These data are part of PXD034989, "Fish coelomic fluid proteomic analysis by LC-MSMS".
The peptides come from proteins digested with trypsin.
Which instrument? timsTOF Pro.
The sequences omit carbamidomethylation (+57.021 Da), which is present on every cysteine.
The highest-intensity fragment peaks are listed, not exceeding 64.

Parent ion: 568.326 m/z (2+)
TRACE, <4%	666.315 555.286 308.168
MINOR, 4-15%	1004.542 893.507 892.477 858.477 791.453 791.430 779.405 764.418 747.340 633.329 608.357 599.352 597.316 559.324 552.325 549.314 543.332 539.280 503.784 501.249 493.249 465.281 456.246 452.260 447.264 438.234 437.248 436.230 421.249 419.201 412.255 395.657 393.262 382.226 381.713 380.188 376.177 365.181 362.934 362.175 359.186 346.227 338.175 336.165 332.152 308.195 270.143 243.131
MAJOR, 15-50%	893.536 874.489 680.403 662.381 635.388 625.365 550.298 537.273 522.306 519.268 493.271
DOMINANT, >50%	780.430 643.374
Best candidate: LELHGIQTPK, probability 99%
Modifications: none
Theoretical neutral mass: 1134.6397 Da
Share of listed intensity explained: 47%
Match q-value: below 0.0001
Observed mass: 1134.637 Da
Residues the ladder does not order: L1-E2, I6-Q7, P9-K10
Ion assignments: {"b2+": 243.131, "int. LHG": 308.168, "int. ELH-H2O": 362.175, "int. ELH": 380.188, "y7-H2O++": 381.713, "int. LHGI": 421.249, "b8-NH3++": 438.234, "y8++": 447.264, "y4-NH3+": 456.246, "b4+": 493.271, "b5+": 550.298, "precursor-H2O++": 559.324, "y6-H2O+": 625.365, "y6+": 643.374, "y7+": 780.430, "b7+": 791.430, "b8+": 892.477, "y8+": 893.507, "y9-H2O+": 1004.542}